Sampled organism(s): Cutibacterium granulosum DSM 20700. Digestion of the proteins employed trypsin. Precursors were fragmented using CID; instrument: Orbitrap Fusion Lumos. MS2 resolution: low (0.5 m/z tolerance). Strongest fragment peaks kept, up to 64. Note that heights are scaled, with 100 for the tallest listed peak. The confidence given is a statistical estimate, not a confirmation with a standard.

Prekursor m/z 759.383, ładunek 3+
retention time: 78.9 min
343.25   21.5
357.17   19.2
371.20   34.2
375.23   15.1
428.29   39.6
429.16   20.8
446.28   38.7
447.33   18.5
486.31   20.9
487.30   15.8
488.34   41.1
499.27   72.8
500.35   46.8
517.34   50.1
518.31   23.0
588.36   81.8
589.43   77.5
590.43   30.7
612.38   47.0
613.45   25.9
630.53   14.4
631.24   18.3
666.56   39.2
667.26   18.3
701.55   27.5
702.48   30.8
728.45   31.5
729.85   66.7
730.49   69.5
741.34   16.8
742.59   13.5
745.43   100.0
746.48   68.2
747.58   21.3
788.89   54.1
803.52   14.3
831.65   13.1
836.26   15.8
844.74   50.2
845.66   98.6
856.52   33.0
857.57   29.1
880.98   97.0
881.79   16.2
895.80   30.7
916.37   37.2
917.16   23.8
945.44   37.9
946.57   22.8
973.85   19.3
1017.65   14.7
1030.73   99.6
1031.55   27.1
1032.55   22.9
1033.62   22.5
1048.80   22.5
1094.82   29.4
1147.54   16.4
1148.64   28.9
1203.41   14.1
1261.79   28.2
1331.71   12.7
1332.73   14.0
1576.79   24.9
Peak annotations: b4-H2O = 357.17, b4 = 375.23, y4 = 446.28, b5 = 488.34, y5 = 517.34, y5 isotope = 518.31, y6 = 588.36, b13++ = 631.24, b14++ = 666.56, y7 = 701.55, b8 = 745.43, y17++ or b17++ = 844.74, b19++ = 916.37, y9 = 945.44, y9 isotope = 946.57, b20++ = 973.85, b12 = 1147.54, b14 = 1331.71
Leading candidate: GVAFLTGVGDDDLADEIAADLKA
Confidence: 0.99
Mods: none | Formula: C99H158N24O37 | Measured neutral mass: 2275.127 Da | Order not fixed by the main ion series: G1-F4, T6-V8, G9-D12, D15-E16, L21-A23